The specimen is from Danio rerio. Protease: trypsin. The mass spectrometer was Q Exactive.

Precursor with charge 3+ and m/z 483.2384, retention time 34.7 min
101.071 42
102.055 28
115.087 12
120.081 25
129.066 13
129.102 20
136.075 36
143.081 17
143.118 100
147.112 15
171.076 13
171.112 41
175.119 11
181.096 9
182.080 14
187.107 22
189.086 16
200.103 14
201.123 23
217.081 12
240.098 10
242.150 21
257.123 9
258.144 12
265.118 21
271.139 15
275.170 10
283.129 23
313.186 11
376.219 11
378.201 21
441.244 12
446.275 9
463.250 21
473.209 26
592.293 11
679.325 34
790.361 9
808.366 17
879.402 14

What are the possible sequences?
AVAAQQAESESTQK
Match confidence: near certain, 99%
Other contenders: none

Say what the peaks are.
101.07,Q immonium
102.06,E immonium
115.09,internal AA-CO
129.10,y1-H2O
143.08,internal AA
143.12,a2
147.11,y1
171.08,internal ST-H2O
171.11,b2
189.09,internal ST
200.10,internal AQ
217.08,internal ES
242.15,b3
257.12,internal QQ
258.14,y2-NH3
271.14,internal AAQ
275.17,y2
313.19,b4
376.22,y3
441.24,b5
463.25,y4
592.29,y5
679.33,y6
790.36,y7-H2O
808.37,y7
879.40,y8

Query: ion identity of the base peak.
The peak at m/z 143.118 belongs to a2, i.e. the first 2 residues (AV), charge 1+, minus CO.

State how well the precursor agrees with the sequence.
The error is -1.2 ppm, given a calculated m/z of 483.2390.

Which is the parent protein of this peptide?
Opsin-1, short-wave-sensitive 1 (opn1sw1, Q9W6A9), residues 225 to 238.